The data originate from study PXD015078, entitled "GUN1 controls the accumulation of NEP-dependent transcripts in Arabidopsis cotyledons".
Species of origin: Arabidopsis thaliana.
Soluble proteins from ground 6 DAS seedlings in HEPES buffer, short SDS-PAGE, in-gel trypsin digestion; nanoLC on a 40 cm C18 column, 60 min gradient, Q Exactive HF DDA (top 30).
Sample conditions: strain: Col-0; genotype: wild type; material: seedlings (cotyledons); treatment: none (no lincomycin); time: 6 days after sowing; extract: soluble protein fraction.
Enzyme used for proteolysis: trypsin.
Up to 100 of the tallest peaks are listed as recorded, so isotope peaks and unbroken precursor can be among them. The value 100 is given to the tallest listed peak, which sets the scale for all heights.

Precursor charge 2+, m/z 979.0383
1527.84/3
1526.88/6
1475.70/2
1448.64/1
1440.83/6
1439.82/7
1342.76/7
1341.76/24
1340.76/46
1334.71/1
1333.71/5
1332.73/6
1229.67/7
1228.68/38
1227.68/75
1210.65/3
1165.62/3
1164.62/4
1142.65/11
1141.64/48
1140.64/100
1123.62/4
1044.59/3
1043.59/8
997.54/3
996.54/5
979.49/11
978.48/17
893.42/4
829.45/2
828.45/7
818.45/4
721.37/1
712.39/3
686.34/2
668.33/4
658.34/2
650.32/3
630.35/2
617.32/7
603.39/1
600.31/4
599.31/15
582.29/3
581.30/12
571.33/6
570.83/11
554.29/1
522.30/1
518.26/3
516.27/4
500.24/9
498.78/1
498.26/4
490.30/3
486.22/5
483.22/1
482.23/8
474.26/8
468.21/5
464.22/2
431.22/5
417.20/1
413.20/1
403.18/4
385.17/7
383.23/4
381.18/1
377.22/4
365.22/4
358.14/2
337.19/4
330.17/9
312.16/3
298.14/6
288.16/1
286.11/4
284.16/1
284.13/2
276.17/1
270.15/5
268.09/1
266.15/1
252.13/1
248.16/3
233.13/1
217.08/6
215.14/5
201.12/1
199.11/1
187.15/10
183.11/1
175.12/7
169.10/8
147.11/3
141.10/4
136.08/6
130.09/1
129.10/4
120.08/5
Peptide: TIDTSVISPPQSQILTTR (99%)
Formula: C84H145N23O30
Bonds covered: 13 of 17
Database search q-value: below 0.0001
Source protein: Glutamyl-tRNA(Gln) amidotransferase subunit A, chloroplastic/mitochondrial (GATA, Q9LI77)
Taxon: Arabidopsis thaliana
Precursor neutral mass: 1956.062 Da
Peak assignments: 175.12 -> y1 | 183.11 -> internal IS-H2O | 187.15 -> a2 | 201.12 -> internal IS | 215.14 -> b2 | 217.08 -> internal DT | 270.15 -> internal TSV-H2O | 276.17 -> y2 | 288.16 -> internal TSV | 312.16 -> b3-H2O | 330.17 -> b3 | 377.22 -> y3 | 403.18 -> internal DTSV | 413.20 -> b4-H2O | 417.20 -> internal IDTS | 431.22 -> b4 | 490.30 -> y4 | 500.24 -> b5-H2O | 518.26 -> b5 | 522.30 -> y9²⁺ | 570.83 -> y10²⁺ | 571.33 -> y10²⁺ isotope | 599.31 -> b6-H2O | 600.31 -> b6-H2O isotope | 603.39 -> y5 | 617.32 -> b6 | 712.39 -> b7-H2O | 1043.59 -> y9 | 1044.59 -> y9 isotope | 1123.62 -> y10-NH3 | 1140.64 -> y10 | 1141.64 -> y10 isotope | 1142.65 -> y10 2nd isotope | 1210.65 -> y11-NH3 | 1227.68 -> y11 | 1228.68 -> y11 isotope | 1340.76 -> y12 | 1341.76 -> y12 isotope | 1342.76 -> y12 2nd isotope | 1439.82 -> y13 | 1440.83 -> y13 isotope | 1526.88 -> y14